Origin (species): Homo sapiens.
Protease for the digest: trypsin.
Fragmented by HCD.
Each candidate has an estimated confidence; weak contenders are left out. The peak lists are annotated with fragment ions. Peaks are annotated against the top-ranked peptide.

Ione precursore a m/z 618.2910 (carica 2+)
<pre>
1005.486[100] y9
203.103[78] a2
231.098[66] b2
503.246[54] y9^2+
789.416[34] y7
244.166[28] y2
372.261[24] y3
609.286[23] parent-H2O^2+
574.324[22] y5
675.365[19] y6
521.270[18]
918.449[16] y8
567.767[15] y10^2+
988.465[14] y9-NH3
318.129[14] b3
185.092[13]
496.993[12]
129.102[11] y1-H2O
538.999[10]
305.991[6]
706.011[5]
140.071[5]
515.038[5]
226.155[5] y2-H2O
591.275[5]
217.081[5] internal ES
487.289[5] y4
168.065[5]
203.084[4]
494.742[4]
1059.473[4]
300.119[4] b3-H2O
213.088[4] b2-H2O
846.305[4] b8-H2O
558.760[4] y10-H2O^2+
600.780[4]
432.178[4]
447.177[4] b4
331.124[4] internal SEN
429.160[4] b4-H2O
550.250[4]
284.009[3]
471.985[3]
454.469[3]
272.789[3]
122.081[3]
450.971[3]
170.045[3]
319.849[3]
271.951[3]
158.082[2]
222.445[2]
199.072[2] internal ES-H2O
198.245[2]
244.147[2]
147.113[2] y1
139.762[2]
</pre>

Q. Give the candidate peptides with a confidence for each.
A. TESENTSDKPK
Confidence in the match: 99%

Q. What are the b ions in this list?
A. b2, b3 and b4.

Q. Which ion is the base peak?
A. Assignment for m/z 1005.486: y9, i.e. the last 9 residues (SENTSDKPK), charge 1+.